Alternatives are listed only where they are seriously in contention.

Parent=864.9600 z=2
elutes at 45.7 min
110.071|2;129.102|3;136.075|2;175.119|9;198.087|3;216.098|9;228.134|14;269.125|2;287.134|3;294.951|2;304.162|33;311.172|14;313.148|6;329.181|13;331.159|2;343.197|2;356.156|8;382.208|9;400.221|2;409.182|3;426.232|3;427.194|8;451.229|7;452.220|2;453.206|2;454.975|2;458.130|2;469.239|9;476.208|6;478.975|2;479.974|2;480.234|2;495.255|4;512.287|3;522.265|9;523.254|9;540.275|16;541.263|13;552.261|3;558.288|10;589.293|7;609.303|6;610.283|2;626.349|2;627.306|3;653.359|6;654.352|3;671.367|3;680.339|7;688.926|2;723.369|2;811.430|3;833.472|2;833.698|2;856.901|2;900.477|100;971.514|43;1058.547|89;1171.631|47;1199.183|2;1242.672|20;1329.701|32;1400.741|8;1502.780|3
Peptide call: INTASALSAPTLLGDER
How sure: very high
Bond coverage: 12 of 16; From protein: Nucleoporin p54 (NUP54, Q7Z3B4); Taxon: Homo sapiens; Precursor neutral mass: 1727.905 Da; Stretches of unproven order: I1-N2, P10-L12, G14-D15
Marked peaks:
110.071|2 ?;129.102|3 ?;136.075|2 ?;175.119|9 y1;198.087|3 internal NT-H2O;216.098|9 internal NT;228.134|14 b2;269.125|2 ?;287.134|3 y2-NH3;294.951|2 ?;304.162|33 y2;311.172|14 b3-H2O;313.148|6 ?;329.181|13 b3;331.159|2 internal TASA;343.197|2 internal ASAL;356.156|8 ?;382.208|9 b4-H2O;400.221|2 b4;409.182|3 ?;426.232|3 ?;427.194|8 ?;451.229|7 ?;452.220|2 ?;453.206|2 ?;454.975|2 ?;458.130|2 ?;469.239|9 b5-H2O;476.208|6 y4;478.975|2 ?;479.974|2 ?;480.234|2 ?;495.255|4 ?;512.287|3 ?;522.265|9 ?;523.254|9 ?;540.275|16 b6-H2O;541.263|13 b6-NH3;552.261|3 ?;558.288|10 b6;589.293|7 y5;609.303|6 ?;610.283|2 ?;626.349|2 ?;627.306|3 ?;653.359|6 b7-H2O;654.352|3 ?;671.367|3 b7;680.339|7 ?;688.926|2 ?;723.369|2 ?;811.430|3 b9-H2O;833.472|2 ?;833.698|2 ?;856.901|2 ?;900.477|100 y8;971.514|43 y9;1058.547|89 y10;1171.631|47 y11;1199.183|2 ?;1242.672|20 y12;1329.701|32 y13;1400.741|8 y14;1502.780|3 ?

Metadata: Sample origin: Homo sapiens. Fragmentation = HCD.